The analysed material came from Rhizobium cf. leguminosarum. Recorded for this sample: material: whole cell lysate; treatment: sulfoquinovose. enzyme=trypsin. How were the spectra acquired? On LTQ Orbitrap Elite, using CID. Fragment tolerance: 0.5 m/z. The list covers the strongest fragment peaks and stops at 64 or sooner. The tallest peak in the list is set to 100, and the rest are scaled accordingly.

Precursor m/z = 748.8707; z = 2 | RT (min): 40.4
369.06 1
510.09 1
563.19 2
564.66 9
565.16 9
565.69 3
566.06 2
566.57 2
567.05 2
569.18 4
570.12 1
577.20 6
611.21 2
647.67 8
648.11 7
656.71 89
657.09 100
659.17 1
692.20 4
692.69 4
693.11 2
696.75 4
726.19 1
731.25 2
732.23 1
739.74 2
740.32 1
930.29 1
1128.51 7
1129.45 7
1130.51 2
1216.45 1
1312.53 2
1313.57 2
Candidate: IAPSPTGEPHVGTAY
Confidence: 80%
Precursor neutral mass: 1495.727 Da
Annotated peaks:
369.06 1 n/a
510.09 1 n/a
563.19 2 n/a
564.66 9 n/a
565.16 9 y_11++
565.69 3 n/a
566.06 2 n/a
566.57 2 n/a
567.05 2 n/a
569.18 4 n/a
570.12 1 n/a
577.20 6 n/a
611.21 2 n/a
647.67 8 y_13-H2O++ or y_6
648.11 7 n/a
656.71 89 n/a
657.09 100 y_13++
659.17 1 n/a
692.20 4 y_14++
692.69 4 n/a
693.11 2 n/a
696.75 4 n/a
726.19 1 n/a
731.25 2 n/a
732.23 1 n/a
739.74 2 precursor-H2O++
740.32 1 n/a
930.29 1 n/a
1128.51 7 y_11
1129.45 7 n/a
1130.51 2 n/a
1216.45 1 n/a
1312.53 2 n/a
1313.57 2 n/a